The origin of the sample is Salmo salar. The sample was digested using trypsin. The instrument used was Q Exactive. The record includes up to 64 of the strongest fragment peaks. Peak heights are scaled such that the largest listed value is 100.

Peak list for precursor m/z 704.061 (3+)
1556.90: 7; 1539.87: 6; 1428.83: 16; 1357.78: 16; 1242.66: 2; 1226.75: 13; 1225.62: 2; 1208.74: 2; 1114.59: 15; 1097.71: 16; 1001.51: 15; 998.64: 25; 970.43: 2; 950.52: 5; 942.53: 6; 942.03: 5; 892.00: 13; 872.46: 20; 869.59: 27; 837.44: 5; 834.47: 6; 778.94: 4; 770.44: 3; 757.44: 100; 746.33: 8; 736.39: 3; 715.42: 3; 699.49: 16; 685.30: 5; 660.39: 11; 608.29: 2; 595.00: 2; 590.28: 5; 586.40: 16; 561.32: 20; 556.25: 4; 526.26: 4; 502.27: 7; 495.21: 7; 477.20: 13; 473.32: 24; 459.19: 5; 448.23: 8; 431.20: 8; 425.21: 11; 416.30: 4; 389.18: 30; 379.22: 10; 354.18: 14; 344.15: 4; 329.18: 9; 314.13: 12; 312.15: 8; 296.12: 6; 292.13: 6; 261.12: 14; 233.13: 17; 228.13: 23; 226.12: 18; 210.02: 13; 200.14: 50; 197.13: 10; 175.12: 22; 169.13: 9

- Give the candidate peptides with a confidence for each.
  NITPQQAMEVEGLLLGLKR
Conf.: 99%
Next best: none close

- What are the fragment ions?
  y1 (175.12), a2 (200.14), internal PQ (226.12), b2 (228.13), b3-NH3 (312.15), b3 (329.18), internal PQQ (354.18), y3 (416.30), internal PQQA (425.21), internal AMEV (431.20), y4 (473.32), internal PQQAM (556.25), y5 (586.40), internal PQQAME (685.30), y6 (699.49), y14-NH3^2+ (770.44), y14^2+ (778.94), y15-NH3^2+ (834.47), y8 (869.59), y17^2+ (942.03), y17^2+ isotope (942.53), y9 (998.64), y10 (1097.71), y11-H2O (1208.74), y11 (1226.75), y12 (1357.78), y13 (1428.83), y14-NH3 (1539.87)